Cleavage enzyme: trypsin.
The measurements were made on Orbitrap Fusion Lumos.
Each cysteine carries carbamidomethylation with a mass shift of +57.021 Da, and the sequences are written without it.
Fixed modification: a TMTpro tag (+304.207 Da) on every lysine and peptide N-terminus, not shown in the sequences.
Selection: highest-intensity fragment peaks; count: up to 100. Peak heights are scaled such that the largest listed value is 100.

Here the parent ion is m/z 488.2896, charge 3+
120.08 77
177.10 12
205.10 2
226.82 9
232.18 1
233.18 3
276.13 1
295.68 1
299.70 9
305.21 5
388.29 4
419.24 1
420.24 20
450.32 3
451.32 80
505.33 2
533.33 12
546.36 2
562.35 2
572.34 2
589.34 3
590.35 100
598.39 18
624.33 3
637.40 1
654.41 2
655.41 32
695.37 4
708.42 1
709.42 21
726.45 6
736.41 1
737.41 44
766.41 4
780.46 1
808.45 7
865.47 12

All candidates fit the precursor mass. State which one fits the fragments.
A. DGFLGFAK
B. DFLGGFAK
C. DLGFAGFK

Option: C; peptide: DLGFAGFK. Tally of matched b and y ions: 5 for A, 4 for B and 11 for C.

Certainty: 0.99
Fragment matches: 590.35 = b3, 451.32 = y1, 120.08 = immonium F, 737.41 = b4, 655.41 = y3, 709.42 = y4-NH3, 420.24 = b1, 598.39 = y2, 177.10 = internal-GF-CO, 533.33 = b2, 865.47 = b6, 299.70 = y2²⁺, 808.45 = b5, 726.45 = y4, 305.21 = intact tag, 505.33 = a2, 205.10 = internal-GF, 562.35 = a3, 572.34 = b3-H2O, 780.46 = a5, 637.40 = y3-H2O, 276.13 = internal-GFA